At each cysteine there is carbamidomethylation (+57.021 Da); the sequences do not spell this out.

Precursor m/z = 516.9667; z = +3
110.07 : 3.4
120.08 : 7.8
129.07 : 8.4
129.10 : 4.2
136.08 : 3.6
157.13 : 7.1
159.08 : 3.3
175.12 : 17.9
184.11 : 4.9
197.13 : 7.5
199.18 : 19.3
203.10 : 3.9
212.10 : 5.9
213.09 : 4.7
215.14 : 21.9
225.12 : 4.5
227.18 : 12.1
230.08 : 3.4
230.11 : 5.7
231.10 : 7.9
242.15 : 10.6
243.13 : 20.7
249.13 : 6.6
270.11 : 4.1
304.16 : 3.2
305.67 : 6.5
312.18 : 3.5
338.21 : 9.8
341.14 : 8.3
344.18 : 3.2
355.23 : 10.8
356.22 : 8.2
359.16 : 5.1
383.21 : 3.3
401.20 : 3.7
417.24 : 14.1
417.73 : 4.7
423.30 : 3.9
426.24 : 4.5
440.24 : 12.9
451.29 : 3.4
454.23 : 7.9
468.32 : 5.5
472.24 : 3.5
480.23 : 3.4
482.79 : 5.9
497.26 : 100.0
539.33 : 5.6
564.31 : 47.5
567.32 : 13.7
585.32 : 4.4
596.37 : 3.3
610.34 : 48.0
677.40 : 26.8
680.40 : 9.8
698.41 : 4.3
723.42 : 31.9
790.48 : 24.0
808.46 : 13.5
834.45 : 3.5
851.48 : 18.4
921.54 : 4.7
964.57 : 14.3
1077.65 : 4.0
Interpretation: AGTEIILQLLGGAHR (very high)
Modified residues: none
Calculated monoisotopic mass: 1547.8784 Da
Share of listed intensity explained: 76%
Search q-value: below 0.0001
Protein match: Enhancer of mRNA-decapping protein 3 (100115104, A0A7M7IW30)
Residues: 272-286
Taxon: Nasonia vitripennis
Neutral mass: 1547.878 Da
Order not shown by the fragments: A1-G2
Fragment ions: 497.26 is y5, 610.34 is y6, 723.42 is y7, 215.14 is int(EI-CO), 243.13 is int(EI), 199.18 is int(II-CO), 851.48 is y8, 175.12 is y1, 964.57 is y9, 567.32 is b6-H2O, 808.46 is b8-H2O, 440.24 is y4, 227.18 is int(II), 355.23 is int(ILQ), 242.15 is int(LQ), 338.21 is int(EII-H2O), 680.40 is b7-H2O, 129.07 is b2, 341.14 is b4-H2O, 356.22 is int(EII), 454.23 is b5-H2O, 231.10 is int(TE), 249.13 is y5++, 305.67 is y6++, 212.10 is b3-H2O, 482.79 is y9++, 230.11 is b3, 539.33 is y10++, 468.32 is int(IILQ), 359.16 is b4, 921.54 is b9-H2O, 213.09 is int(TE-H2O), 417.73 is y8-NH3++, 225.12 is int(EI-H2O), 585.32 is b6, 698.41 is b7, 1077.65 is y10, 203.10 is int(TE-CO), 401.20 is int(GTEI), 472.24 is b5, 312.18 is y2, 834.45 is y8-NH3, 110.07 is Imm-H, 480.23 is y5-NH3, 383.21 is y3, 159.08 is int(GT), 344.18 is int(TEI)

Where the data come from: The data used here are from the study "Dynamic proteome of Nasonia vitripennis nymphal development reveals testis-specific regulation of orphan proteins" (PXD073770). The material is from Nasonia vitripennis. Enzyme: trypsin. The instrument was Q Exactive HF.